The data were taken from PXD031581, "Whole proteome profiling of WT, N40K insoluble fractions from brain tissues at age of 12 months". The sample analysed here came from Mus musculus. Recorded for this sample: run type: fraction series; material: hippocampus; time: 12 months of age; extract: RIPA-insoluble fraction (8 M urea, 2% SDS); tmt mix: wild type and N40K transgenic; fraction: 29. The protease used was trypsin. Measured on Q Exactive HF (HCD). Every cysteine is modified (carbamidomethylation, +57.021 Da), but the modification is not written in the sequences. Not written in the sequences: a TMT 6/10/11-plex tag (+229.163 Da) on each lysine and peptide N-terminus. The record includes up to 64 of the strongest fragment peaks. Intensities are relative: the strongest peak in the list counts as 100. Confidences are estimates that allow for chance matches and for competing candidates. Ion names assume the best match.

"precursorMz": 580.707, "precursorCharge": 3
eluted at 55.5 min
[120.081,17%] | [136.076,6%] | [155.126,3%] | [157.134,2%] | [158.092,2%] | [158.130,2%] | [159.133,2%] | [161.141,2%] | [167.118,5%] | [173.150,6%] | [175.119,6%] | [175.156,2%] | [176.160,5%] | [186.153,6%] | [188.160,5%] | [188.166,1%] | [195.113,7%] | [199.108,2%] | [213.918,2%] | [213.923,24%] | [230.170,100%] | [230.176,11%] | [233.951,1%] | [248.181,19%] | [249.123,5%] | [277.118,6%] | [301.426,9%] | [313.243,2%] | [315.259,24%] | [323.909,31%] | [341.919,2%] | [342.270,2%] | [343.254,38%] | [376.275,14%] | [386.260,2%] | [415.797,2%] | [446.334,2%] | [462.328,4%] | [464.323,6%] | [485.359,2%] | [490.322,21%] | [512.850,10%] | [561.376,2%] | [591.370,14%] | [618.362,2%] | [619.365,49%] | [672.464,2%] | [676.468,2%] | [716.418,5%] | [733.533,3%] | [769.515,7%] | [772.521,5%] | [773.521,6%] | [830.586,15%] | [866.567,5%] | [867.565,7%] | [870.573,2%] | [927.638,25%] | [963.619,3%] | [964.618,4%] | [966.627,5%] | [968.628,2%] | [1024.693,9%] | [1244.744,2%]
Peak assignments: 120.08 -> immonium F, 167.12 -> internal-PP-CO, 195.11 -> internal-PP, 230.17 -> tag ion, 249.12 -> internal-FE-CO, 277.12 -> internal-FE, 315.26 -> a1, 343.25 -> b1, 376.28 -> y1, 415.80 -> y3^2+, 462.33 -> a2, 464.32 -> y4^2+, 490.32 -> b2, 512.85 -> y5^2+, 561.38 -> y6^2+, 591.37 -> a3, 619.37 -> b3, 716.42 -> b4, 733.53 -> y2, 830.59 -> y3, 927.64 -> y4, 1024.69 -> y5
Peptide: IFEPPPPKK
Probability correct: 0.99
Modified residues: only the fixed ones | Residues whose order the peaks leave open: none